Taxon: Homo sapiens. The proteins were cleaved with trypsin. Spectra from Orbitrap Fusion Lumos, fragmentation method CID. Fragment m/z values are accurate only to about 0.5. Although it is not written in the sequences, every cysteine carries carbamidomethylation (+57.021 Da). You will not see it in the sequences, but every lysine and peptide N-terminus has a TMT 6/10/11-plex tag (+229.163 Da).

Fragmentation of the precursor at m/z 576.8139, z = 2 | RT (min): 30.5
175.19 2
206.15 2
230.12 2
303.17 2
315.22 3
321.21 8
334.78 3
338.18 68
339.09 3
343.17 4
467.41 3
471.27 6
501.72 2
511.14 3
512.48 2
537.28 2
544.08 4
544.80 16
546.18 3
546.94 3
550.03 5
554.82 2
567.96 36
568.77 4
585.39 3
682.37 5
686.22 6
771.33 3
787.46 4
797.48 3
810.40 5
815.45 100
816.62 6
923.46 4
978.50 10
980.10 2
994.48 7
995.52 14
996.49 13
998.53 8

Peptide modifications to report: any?
No.

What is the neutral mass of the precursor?
With 1.00728 as the proton mass, (m/z − 1.00728) × 2 = 1151.613 Da.

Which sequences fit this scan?
LQNTEYR (very strong)

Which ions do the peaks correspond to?
* 175.19 = y1
* 315.22 = a1
* 321.21 = y2-NH3
* 338.18 = y2
* 343.17 = b1
* 471.27 = b2
* 567.96 = precursor-H2O++
* 585.39 = b3
* 682.37 = y5
* 787.46 = a5
* 797.48 = b5-H2O
* 810.40 = y6
* 815.45 = b5
* 816.62 = b5 iso1
* 978.50 = b6